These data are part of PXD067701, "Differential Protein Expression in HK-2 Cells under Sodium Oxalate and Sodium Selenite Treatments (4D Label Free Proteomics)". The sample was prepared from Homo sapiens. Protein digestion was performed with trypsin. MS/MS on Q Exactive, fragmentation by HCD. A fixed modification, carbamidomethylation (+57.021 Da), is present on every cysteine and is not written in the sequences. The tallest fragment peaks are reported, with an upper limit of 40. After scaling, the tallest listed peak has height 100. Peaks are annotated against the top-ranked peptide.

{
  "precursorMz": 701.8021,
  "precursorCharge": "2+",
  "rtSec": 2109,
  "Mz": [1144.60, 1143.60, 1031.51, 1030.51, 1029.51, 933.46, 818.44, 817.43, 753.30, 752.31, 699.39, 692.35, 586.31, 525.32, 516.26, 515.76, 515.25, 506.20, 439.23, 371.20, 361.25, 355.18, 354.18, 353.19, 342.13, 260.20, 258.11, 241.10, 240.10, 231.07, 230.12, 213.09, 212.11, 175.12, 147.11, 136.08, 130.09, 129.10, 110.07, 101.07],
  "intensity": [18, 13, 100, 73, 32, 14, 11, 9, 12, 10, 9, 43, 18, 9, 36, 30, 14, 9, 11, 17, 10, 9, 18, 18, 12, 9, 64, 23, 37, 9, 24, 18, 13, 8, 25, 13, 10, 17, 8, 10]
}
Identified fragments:
m/z 175.12: y1
m/z 439.23: y3
m/z 586.31: y4
m/z 699.39: y5
m/z 231.07: b2
m/z 101.07: immonium Q
m/z 136.08: immonium Y
Rank 1: DDDDDQLFYTR
Posterior probability: 90%
Chemical formula: C59H83N15O25 | Calculated monoisotopic mass: 1401.5685 Da | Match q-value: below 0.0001 | Species: Homo sapiens | Order taken from the database: D3-Q6, Y9-T10